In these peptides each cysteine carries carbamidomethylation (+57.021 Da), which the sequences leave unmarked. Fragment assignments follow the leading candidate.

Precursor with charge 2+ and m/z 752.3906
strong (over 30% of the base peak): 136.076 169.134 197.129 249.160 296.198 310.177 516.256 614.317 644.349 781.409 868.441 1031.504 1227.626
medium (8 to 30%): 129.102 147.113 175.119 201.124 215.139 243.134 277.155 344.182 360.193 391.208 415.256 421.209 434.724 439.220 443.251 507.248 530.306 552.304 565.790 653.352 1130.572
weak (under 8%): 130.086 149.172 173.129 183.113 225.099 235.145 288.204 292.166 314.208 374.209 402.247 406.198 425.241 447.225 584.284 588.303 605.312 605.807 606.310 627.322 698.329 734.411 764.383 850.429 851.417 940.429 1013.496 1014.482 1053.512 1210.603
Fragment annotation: 1031.504 = y8, 169.134 = PV-CO internal, 868.441 = y7, 136.076 = imm. Y, 1227.626 = y10, 249.160 = a2, 197.129 = PV internal, 644.349 = y5, 614.317 = y10^2, 781.409 = y6, 516.256 = y8^2, 391.208 = y6^2, 1130.572 = y9, 277.155 = b2, 434.724 = y7^2, 360.193 = PVY internal, 175.119 = y1, 530.306 = y4, 565.790 = y9^2, 507.248 = y8-H2O^2, 1014.482 = y8-NH3, 402.247 = y3, 1210.603 = y10-NH3, 606.310 = y10-NH3^2 isotope, 447.225 = PVYS internal, 851.417 = y7-NH3, 225.099 = SH internal, 627.322 = y5-NH3, 605.807 = y10-NH3^2, 584.284 = PVYSH internal, 850.429 = y7-H2O, 1013.496 = y8-H2O, 764.383 = y6-NH3, 605.312 = y10-H2O^2, 374.209 = b3, 288.204 = y2, 698.329 = PVYSHN internal
Proposed peptide: YLPVYSHNQNIR - 99%
PTMs: none
Theoretical neutral mass: 1502.7630 Da
Precursor mass error: +2.4 ppm
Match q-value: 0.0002
Neutral mass: 1502.767 Da
Order not fixed by the main ion series: Y1-L2

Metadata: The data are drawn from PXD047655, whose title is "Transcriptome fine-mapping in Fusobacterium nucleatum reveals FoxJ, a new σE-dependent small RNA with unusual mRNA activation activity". Sample source (organism): Fusobacterium nucleatum subsp. nucleatum ATCC 23726. Experimental condition: strain: ATCC 23726; material: cells; genome: NZ_CP028109.1. Protease: trypsin. The instrument was Orbitrap Fusion, and the fragmentation method was HCD.